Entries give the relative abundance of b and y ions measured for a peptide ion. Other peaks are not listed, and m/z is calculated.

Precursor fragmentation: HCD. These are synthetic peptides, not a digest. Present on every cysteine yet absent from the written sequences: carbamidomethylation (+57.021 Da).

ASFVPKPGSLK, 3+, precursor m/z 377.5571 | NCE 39
[
> 147.113 [109] "y1"
> 159.076 [84] "b2"
> 251.155 [10] "y5^2"
> 260.197 [72] "y2"
> 306.145 [9] "b3"
> 347.229 [74] "y3"
> 363.729 [57] "y7^2"
> 404.250 [117] "y4"
> 501.303 [999] "y5"
> 629.398 [116] "y6"
> 726.451 [130] "y7"
> 825.519 [12] "y8"
]

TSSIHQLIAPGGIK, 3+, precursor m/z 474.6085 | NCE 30
[
> 147.113 [169] "y1"
> 189.087 [255] "b2"
> 236.150 [171] "y5^2"
> 260.197 [39] "y2"
> 271.668 [15] "y6^2"
> 317.218 [49] "y3"
> 327.664 [70] "b6^2"
> 374.240 [118] "y4"
> 384.206 [36] "b7^2"
> 389.203 [12] "b4"
> 471.293 [999] "y5"
> 517.311 [631] "y10^2"
> 526.262 [46] "b5"
> 542.330 [623] "y6"
> 573.853 [66] "y11^2"
> 617.369 [313] "y12^2"
> 638.356 [12] "b13^2"
> 654.321 [128] "b6"
> 655.414 [368] "y7"
> 660.885 [419] "y13^2"
> 767.405 [206] "b7"
> 768.498 [322] "y8"
> 896.556 [287] "y9"
> 951.526 [13] "b9"
> 1033.615 [65] "y10"
]

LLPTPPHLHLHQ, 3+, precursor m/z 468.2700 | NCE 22
[
> 147.076 [39] "y1"
> 227.175 [273] "b2"
> 284.135 [30] "y2"
> 324.185 [6] "y5^2"
> 392.714 [36] "y6^2"
> 397.219 [21] "y3"
> 441.241 [18] "y7^2"
> 489.767 [999] "y8^2"
> 534.278 [20] "y4"
> 540.291 [71] "y9^2"
> 588.817 [752] "y10^2"
> 645.359 [21] "y11^2"
> 647.362 [13] "y5"
> 784.421 [6] "y6"
> 881.474 [36] "y7"
> 978.527 [67] "y8"
]

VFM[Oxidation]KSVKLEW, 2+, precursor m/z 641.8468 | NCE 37
[
> 205.097 [999] "y1"
> 247.144 [663] "b2"
> 334.140 [129] "y2"
> 394.180 [128] "b3"
> 518.778 [134] "y8^2"
> 522.274 [111] "b4"
> 575.319 [396] "y4"
> 609.307 [203] "b5"
> 674.387 [204] "y5"
> 708.375 [123] "b6"
> 761.419 [435] "y6"
> 889.514 [489] "y7"
]

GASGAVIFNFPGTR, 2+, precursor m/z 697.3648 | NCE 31
[
> 129.066 [47] "b2"
> 175.119 [194] "y1"
> 216.098 [155] "b3"
> 273.119 [87] "b4"
> 276.167 [46] "y2"
> 333.188 [70] "y3"
> 344.156 [261] "b5"
> 430.241 [507] "y4"
> 443.225 [169] "b6"
> 556.309 [57] "b7"
> 577.309 [383] "y5"
> 691.352 [456] "y6"
> 838.421 [874] "y7"
> 951.505 [999] "y8"
> 1050.573 [514] "y9"
> 1121.610 [94] "y10"
> 1178.632 [77] "y11"
> 1265.664 [39] "y12"
]

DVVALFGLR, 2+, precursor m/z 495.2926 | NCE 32
[
> 175.119 [94] "y1"
> 215.103 [560] "b2"
> 288.203 [13] "y2"
> 303.192 [25] "y5^2"
> 314.171 [232] "b3"
> 345.224 [161] "y3"
> 385.208 [118] "b4"
> 388.245 [5] "y7^2"
> 492.293 [471] "y4"
> 498.292 [18] "b5"
> 605.377 [530] "y5"
> 676.414 [999] "y6"
> 775.482 [687] "y7"
]

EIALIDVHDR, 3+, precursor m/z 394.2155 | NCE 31
[
> 175.119 [290] "y1"
> 214.106 [198] "y3^2"
> 243.134 [35] "b2"
> 263.640 [215] "y4^2"
> 290.146 [129] "y2"
> 314.171 [9] "b3"
> 321.154 [187] "y5^2"
> 377.696 [332] "y6^2"
> 427.205 [364] "y3"
> 434.238 [58] "y7^2"
> 469.756 [22] "y8^2"
> 526.273 [491] "y4"
> 641.300 [999] "y5"
> 754.384 [422] "y6"
> 867.468 [27] "y7"
]

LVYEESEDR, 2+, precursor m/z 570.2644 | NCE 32
[
> 175.119 [102] "y1"
> 213.160 [233] "b2"
> 253.614 [3] "y4^2"
> 290.146 [58] "y2"
> 376.223 [18] "b3"
> 419.188 [22] "y3"
> 464.188 [33] "y7^2"
> 505.266 [5] "b4"
> 506.221 [150] "y4"
> 513.722 [3] "y8^2"
> 635.263 [315] "y5"
> 764.306 [290] "y6"
> 927.369 [999] "y7"
> 1026.438 [85] "y8"
]

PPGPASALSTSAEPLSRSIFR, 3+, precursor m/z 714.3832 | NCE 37
[
> 175.119 [741] "y1"
> 195.113 [114] "b2"
> 252.134 [248] "b3"
> 322.187 [84] "y2"
> 435.271 [59] "y3"
> 488.290 [802] "y8^2"
> 522.303 [175] "y4"
> 631.846 [169] "y11^2"
> 682.370 [260] "y12^2"
> 691.377 [999] "b8"
> 725.886 [979] "y13^2"
> 782.428 [588] "y14^2"
> 817.947 [373] "y15^2"
> 861.463 [609] "y16^2"
> 910.481 [807] "b19^2"
> 975.573 [319] "y8"
> 1363.733 [81] "y12"
]

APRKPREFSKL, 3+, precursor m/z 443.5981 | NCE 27
[
> 132.102 [221] "y1"
> 169.097 [20] "b2"
> 353.727 [32] "b6^2"
> 418.248 [24] "b7^2"
> 491.783 [23] "b8^2"
> 535.299 [189] "b9^2"
> 599.346 [999] "b10^2"
]

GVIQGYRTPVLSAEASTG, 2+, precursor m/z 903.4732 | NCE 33
[
> 157.097 [236] "b2"
> 177.087 [416] "y2"
> 264.119 [134] "y3"
> 270.181 [327] "b3"
> 455.261 [74] "b5"
> 486.767 [200] "b9^2"
> 536.301 [345] "b10^2"
> 592.843 [205] "b11^2"
> 618.325 [142] "b6"
> 636.359 [145] "b12^2"
> 671.878 [74] "b13^2"
> 774.426 [404] "b7"
> 875.473 [382] "b8"
> 1071.595 [999] "b10"
> 1184.679 [832] "b11"
> 1188.622 [101] "y12"
> 1271.711 [370] "b12"
> 1342.748 [359] "b13"
> 1351.685 [86] "y13"
> 1408.707 [331] "y14"
> 1471.790 [588] "b14"
> 1536.765 [99] "y15"
> 1542.828 [261] "b15"
]

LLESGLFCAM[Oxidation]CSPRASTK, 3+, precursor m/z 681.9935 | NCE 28
[
> 147.113 [46] "y1"
> 227.175 [489] "b2"
> 248.160 [26] "y2"
> 335.193 [22] "y3"
> 356.218 [86] "b3"
> 406.230 [24] "y4"
> 443.250 [20] "b4"
> 453.727 [12] "y8^2"
> 500.271 [35] "b5"
> 527.244 [36] "y9^2"
> 562.331 [10] "y5"
> 562.763 [63] "y10^2"
> 613.356 [10] "b6"
> 642.778 [265] "y11^2"
> 659.383 [99] "y6"
> 716.312 [447] "y12^2"
> 746.416 [67] "y7"
> 772.855 [116] "y13^2"
> 801.365 [329] "y14^2"
> 844.881 [654] "y15^2"
> 906.446 [78] "y8"
> 909.403 [999] "y16^2"
> 965.945 [163] "y17^2"
> 991.492 [9] "b9"
> 1053.482 [56] "y9"
> 1124.519 [69] "y10"
> 1284.549 [69] "y11"
> 1431.618 [37] "y12"
]